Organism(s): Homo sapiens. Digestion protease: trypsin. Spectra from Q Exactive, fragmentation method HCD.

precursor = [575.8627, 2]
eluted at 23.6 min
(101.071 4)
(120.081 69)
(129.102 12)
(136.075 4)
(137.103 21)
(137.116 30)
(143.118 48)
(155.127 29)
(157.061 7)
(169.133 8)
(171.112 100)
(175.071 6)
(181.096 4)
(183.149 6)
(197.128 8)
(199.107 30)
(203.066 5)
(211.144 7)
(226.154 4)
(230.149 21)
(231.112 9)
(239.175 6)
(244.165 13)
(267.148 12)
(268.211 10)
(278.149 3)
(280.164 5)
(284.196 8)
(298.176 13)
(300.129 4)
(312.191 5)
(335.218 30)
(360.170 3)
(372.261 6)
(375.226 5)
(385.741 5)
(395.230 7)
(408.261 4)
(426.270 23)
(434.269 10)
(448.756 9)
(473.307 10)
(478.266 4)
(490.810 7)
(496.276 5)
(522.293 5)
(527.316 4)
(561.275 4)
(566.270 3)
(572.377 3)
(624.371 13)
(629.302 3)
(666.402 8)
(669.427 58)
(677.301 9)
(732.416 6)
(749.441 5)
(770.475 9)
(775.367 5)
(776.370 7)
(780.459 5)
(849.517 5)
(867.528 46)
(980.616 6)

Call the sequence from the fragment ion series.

Given a precursor m/z of 575.8627 and a charge of 2+, the neutral mass equals 1149.711 Da.

y series, C-terminal residue first, counted from water plus a proton (19.018):
y2 244.165: +225.147 = perhaps K + P (order unknown)
y3 372.261: +128.096 = K
y4 473.307: +101.046 = T
y5 572.377: +99.070 = V
y6 669.427: +97.050 = P
y7 770.475: +101.048 = T
y8 867.528: +97.053 = P
y9 980.616: +113.088 = L/I
Subtract the last y ion from the whole peptide (MH+): 170.10 = perhaps A + V, or G + L/I (order unknown)

b ions, from the N-terminus, starting at a proton (1.007):
b2 171.112: +170.105 = perhaps A + V, or G + L/I (order unknown)
b3 284.196: +113.084 = L/I

The steps fix [gap 170.105]LPTPVTK[gap 225.147], where a mass stands for residues that they leave open. Any L could be I.

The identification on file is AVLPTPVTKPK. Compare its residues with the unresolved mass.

170.105 Da is AV, whose residues add up to 170.106.
225.147 Da is PK, whose residues add up to 225.148.
Peptide mass: 1149.712 Da (calculated).

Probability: 0.99
Ion assignments:
244.165	y2
372.261	y3
473.307	y4
572.377	y5
669.427	y6
335.218	y6^2
770.475	y7
385.741	y7^2
867.528	y8
434.269	y8^2
980.616	y9
490.810	y9^2
171.112	b2
284.196	b3
129.102	y1-H2O
226.154	y2-H2O
849.517	y8-H2O
143.118	a2
169.133	PV-CO internal
181.096	PT-H2O internal
183.149	LP-CO internal
197.128	PV internal
199.107	PT internal
211.144	LP internal
230.149	TK internal
280.164	TPV-H2O internal
298.176	TPV internal
312.191	LPT internal
395.230	PTPV internal
426.270	PVTK internal
496.276	PTPVT internal
624.371	PTPVTK internal